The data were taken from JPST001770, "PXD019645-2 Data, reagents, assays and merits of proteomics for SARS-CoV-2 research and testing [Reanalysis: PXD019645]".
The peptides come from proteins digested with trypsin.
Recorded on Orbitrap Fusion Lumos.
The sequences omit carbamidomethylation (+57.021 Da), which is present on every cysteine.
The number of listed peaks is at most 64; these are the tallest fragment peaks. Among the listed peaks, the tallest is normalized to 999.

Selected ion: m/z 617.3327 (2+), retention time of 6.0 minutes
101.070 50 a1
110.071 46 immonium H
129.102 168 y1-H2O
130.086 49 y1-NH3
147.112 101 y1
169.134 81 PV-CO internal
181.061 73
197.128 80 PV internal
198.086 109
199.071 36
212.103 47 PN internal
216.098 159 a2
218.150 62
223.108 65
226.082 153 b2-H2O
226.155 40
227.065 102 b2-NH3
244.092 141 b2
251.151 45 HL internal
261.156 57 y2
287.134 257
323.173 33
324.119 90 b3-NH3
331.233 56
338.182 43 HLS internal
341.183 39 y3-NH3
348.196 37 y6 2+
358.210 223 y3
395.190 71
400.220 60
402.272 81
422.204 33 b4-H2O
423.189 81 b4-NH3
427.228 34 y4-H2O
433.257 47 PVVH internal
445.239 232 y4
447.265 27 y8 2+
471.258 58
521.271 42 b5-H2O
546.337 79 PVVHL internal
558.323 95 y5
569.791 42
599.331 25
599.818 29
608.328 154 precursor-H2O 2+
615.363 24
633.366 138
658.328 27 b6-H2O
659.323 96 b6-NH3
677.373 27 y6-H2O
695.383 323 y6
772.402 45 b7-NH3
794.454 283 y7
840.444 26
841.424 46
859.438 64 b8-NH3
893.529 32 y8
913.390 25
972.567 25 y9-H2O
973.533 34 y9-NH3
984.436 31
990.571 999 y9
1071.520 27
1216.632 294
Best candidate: QDPVVHLSPNK (near certain)
Chemical formula: C54H88N16O17
Theoretical neutral mass: 1232.6513 Da
Error: -0.4 ppm
Explained intensity: 72%
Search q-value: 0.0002
Precursor neutral mass: 1232.651 Da
Stretches of unproven order: Q1-D2